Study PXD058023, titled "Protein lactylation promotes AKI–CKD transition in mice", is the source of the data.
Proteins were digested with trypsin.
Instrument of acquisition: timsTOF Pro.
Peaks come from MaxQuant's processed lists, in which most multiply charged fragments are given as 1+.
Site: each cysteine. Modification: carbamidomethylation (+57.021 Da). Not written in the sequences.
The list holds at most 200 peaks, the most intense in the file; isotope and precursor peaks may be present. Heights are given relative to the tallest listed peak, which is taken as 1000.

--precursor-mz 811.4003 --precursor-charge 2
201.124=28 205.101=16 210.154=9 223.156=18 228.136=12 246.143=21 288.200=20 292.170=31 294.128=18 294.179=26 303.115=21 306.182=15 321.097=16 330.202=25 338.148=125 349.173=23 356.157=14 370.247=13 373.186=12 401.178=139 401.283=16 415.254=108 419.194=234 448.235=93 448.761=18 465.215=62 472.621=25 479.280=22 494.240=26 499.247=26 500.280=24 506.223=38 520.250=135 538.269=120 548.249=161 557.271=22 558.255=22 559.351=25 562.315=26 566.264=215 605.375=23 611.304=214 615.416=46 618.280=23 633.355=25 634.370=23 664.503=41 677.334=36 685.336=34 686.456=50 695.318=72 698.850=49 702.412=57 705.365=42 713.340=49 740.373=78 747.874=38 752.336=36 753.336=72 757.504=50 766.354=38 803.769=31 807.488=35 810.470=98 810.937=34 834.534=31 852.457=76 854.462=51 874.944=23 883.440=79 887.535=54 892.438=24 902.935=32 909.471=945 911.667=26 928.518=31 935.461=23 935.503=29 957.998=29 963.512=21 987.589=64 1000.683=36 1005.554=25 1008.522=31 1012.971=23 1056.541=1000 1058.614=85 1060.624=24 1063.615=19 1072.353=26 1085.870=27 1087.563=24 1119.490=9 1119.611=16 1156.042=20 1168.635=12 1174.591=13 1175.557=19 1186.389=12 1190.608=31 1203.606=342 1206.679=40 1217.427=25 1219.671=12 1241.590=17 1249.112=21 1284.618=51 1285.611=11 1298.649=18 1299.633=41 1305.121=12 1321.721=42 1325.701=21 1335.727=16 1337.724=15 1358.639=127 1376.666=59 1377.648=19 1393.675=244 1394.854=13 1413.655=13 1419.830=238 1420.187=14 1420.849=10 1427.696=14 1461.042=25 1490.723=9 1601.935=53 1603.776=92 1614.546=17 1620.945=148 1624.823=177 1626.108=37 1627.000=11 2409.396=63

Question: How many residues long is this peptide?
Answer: Peptide length = 13 residues.

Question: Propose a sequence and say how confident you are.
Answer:
- EVW(+3.99)FFGLQYVDSK (prob. 90%)

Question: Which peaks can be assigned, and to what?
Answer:
y3 349.173
y5 611.304
y7 852.457
y8 909.471
y9 1056.541
y10 1203.606
y11 1393.675
b3 419.194
b4 566.264
b5 713.340
b7 883.440
y8-NH3 892.438
y11-NH3 1376.666
b3-H2O 401.178
b4-H2O 548.249
b5-H2O 695.318
b6-H2O 752.336
a2 201.124
a4 538.269
a5 685.336
int. QYVD 506.223